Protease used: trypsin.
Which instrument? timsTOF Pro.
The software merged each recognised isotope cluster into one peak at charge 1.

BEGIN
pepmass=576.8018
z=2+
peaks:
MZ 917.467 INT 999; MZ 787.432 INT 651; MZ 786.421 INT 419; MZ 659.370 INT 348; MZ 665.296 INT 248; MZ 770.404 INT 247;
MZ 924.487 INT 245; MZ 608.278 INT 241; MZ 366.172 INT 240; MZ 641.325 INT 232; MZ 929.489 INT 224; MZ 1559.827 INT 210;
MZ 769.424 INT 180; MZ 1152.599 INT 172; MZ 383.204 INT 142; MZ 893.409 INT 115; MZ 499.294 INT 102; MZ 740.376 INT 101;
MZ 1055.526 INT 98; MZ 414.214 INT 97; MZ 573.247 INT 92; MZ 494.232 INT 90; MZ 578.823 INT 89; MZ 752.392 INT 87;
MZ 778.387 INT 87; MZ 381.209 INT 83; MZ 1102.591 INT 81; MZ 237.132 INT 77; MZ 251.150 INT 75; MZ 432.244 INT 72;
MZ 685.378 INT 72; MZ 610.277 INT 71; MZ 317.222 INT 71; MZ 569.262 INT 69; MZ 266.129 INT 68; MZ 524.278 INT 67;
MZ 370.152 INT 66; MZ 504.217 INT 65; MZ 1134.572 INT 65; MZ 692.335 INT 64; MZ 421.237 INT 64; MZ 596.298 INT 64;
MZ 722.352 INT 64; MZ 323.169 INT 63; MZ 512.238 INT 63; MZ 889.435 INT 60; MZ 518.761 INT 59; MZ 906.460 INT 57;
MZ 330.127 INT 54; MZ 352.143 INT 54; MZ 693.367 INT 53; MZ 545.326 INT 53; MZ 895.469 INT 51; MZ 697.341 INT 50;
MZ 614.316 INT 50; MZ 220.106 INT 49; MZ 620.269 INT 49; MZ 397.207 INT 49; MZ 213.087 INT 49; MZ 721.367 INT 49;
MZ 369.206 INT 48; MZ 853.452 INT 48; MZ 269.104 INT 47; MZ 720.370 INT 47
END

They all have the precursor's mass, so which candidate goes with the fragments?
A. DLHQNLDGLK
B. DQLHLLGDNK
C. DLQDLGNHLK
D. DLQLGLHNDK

Candidate A.

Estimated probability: 0.99
Fragment assignments: 317.22 [y3], 432.24 [y4], 545.33 [y5], 659.37 [y6], 787.43 [y7], 924.49 [y8], 366.17 [b3], 494.23 [b4], 608.28 [b5], 721.37 [b6], 893.41 [b8], 769.42 [y7-H2O], 770.40 [y7-NH3], 693.37 [a6], 1152.60 [parent]